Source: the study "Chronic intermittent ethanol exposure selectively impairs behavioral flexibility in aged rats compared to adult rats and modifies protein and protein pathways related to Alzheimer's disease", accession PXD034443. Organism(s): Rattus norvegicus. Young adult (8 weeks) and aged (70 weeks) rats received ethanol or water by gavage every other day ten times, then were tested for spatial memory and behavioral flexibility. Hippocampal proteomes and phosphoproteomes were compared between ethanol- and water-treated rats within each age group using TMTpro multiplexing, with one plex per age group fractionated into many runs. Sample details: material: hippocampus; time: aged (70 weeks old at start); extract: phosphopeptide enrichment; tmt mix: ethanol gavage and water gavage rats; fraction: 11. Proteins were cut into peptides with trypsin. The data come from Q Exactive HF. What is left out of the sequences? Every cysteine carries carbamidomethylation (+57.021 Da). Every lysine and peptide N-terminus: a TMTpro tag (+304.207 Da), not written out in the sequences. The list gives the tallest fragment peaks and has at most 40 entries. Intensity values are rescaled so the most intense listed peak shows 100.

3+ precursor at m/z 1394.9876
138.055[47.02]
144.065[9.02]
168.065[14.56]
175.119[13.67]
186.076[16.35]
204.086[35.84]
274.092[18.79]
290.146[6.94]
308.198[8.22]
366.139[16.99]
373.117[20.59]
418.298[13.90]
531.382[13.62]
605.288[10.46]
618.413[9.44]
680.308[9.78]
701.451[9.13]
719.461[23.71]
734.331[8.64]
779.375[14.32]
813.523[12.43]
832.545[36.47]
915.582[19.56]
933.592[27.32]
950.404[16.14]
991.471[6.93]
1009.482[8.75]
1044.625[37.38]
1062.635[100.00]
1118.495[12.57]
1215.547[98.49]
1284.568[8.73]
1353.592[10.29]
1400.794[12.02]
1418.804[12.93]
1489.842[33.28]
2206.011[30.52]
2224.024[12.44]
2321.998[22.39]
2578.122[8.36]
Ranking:
1) LLSTITEPTSAAPCDPPLVEETSSS(ph)PPASEESEVDR, 90%
Mods: phosphorylation on S25
Chemical formula: C167[13C]7H282N41[15N]2O71PS
Calculated monoisotopic mass: 4181.9412 Da
Explained intensity: 70%
Bond coverage: 17 of 35
Order not fixed by the main ion series: P8-A11, P13-D15, P16-S25, P27-A28, S29-E30, S32-V34
What each peak is:
175.12  y1
290.15  y2
605.29  y5
734.33  y6
950.40  y8
1118.50  y10
1215.55  y11
2322.00  y21
418.30  b1
531.38  b2
618.41  b3
719.46  b4
832.55  b5
933.59  b6
1062.64  b7
1418.80  b11
1489.84  b12
1284.57  y12-H3PO4
2224.02  y21-H3PO4
701.45  b4-H2O
915.58  b6-H2O
1044.63  b7-H2O
1400.79  b11-H2O
308.20  internal PPL
373.12  internal PCD
680.31  internal PCDPPL